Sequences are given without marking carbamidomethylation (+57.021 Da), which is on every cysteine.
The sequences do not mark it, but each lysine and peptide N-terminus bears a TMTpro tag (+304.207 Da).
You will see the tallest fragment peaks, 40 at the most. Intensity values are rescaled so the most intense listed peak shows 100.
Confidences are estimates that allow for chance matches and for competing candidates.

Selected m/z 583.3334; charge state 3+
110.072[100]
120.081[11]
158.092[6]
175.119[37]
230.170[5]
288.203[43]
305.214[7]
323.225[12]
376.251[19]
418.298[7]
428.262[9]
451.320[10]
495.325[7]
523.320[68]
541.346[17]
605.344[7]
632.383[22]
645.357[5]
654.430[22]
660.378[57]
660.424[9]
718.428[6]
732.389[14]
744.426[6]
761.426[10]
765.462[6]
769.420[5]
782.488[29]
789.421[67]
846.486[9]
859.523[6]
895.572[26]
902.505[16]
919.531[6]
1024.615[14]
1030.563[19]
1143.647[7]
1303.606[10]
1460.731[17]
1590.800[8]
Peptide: AFHELQLLM(+15.99)VAR
Probability: 99%
Elemental formula: C73[13C]7H131N19[15N]2O20S | Calculated mass: 1746.9776 Da | Cleavages seen: 8 of 11 | Measured neutral mass: 1746.978 Da | Stretches of unproven order: L8-A11
What each peak is: 110.072 (imm(H)), 120.081 (imm(F)), 158.092 (y1-NH3), 175.119 (y1), 305.214 (tag ion), 376.251 (b1), 428.262 (y4-CH4SO), 495.325 (a2), 523.320 (b2), 541.346 (y5-CH4SO), 605.344 (y5), 632.383 (a3), 654.430 (y6-CH4SO), 660.378 (b3), 718.428 (y6), 761.426 (a4), 782.488 (y7-CH4SO), 789.421 (b4), 846.486 (y7), 895.572 (y8-CH4SO), 902.505 (b5), 1024.615 (y9-CH4SO), 1030.563 (b6), 1143.647 (b7)

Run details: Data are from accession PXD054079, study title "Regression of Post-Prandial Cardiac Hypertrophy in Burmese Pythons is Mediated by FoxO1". Sampled organism(s): Python bivittatus. Experimental condition: material: heart ventricle tissue; mixed: pooled feeding timepoints (TMT multiplex). Cleaved with trypsin. Instrument of acquisition: Q Exactive HF-X. Peaks come from MaxQuant's processed lists, in which most multiply charged fragments are given as 1+.